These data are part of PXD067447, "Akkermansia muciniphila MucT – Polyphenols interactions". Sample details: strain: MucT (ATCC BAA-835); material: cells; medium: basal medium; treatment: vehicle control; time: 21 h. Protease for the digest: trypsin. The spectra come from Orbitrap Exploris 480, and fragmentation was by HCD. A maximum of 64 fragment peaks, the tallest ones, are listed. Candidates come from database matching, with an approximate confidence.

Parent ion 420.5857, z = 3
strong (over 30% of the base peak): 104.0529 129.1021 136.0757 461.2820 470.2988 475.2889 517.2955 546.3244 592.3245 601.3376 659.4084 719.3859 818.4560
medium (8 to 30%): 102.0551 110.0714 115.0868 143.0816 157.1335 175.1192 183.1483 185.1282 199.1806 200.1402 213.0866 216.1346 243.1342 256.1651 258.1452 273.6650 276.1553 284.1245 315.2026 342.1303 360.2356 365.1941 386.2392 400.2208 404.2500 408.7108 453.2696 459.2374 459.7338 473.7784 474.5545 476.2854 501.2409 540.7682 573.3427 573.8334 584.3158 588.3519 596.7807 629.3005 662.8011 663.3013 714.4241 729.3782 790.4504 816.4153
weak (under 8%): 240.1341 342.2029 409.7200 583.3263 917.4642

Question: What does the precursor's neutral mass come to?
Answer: 1258.735 Da, from (m/z − 1.00728) × 3.

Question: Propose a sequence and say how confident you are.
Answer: KLEVMIAAKEK
How sure: 0.99
Not ruled out: none found

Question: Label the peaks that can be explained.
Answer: 102.0551 immonium E | 104.0529 immonium M | 129.1021 y1-H2O | 256.1651 int IAA | 258.1452 y2-H2O | 273.6650 y5^2 | 276.1553 y2 | 342.2029 int LEV | 386.2392 y3-H2O | 400.2208 int AAKE | 404.2500 y3 | 453.2696 b4-NH3 | 470.2988 b4 | 475.2889 y4 | 546.3244 y5 | 573.3427 a5 | 583.3263 b5-H2O | 584.3158 b5-NH3 | 601.3376 b5 | 659.4084 y6 | 714.4241 b6 | 790.4504 y7

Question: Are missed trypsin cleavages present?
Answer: Number missed: 2, directly after K1 and K9.

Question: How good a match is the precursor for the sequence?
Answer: Theory gives m/z 420.5846; the error is then +2.7 ppm.